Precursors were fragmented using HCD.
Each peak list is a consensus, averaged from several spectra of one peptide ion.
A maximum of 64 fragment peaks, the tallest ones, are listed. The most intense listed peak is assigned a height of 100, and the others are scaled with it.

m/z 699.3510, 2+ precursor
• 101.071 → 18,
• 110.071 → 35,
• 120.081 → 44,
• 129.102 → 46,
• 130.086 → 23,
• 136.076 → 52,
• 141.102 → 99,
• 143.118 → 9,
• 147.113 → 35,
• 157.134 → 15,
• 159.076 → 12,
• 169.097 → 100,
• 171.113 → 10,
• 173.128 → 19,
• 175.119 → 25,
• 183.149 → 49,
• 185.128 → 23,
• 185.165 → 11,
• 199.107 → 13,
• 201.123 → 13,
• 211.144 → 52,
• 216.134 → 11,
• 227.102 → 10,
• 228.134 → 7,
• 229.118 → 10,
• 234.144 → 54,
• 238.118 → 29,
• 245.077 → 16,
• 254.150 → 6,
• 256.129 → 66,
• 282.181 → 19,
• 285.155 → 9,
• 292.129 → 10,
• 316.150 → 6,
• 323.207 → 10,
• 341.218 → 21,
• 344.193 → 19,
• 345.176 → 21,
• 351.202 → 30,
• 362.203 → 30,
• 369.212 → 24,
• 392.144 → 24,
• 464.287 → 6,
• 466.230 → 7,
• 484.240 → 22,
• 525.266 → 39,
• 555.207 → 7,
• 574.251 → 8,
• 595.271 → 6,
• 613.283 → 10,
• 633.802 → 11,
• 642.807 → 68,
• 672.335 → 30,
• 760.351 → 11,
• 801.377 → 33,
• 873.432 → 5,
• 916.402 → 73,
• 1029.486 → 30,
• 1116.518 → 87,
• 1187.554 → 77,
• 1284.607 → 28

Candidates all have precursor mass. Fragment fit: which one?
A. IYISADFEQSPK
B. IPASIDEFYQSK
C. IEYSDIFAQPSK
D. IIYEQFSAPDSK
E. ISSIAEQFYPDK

Option: B; peptide: IPASIDEFYQSK. Matched b and y ions by option: 3 for A, 16 for B, 4 for C, 4 for D and 4 for E.

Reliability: 0.99
Fragment assignments:
147.113 y1+
234.144 y2+
362.203 y3+
525.266 y4+
672.335 y5+
801.377 y6+
916.402 y7+
1029.486 y8+
1116.518 y9+
1187.554 y10+
1284.607 y11+
642.807 y11++
211.144 b2+
282.181 b3+
369.212 b4+
873.432 b8+
129.102 y1-H2O+
130.086 y1-NH3+
216.134 y2-H2O+
344.193 y3-H2O+
345.176 y3-NH3+
633.802 y11-H2O++
351.202 b4-H2O+
464.287 b5-H2O+
183.149 a2+
341.218 a4+
141.102 int. PA-CO
159.076 int. AS
169.097 int. PA
173.128 int. SI-CO
201.123 int. SI
229.118 int. ID
238.118 int. PAS-H2O
245.077 int. DE
256.129 int. PAS
292.129 int. YQ
316.150 int. SID
392.144 int. DEF
484.240 int. PASID
555.207 int. DEFY
613.283 int. PASIDE
101.071 imm. Q
120.081 imm. F
136.076 imm. Y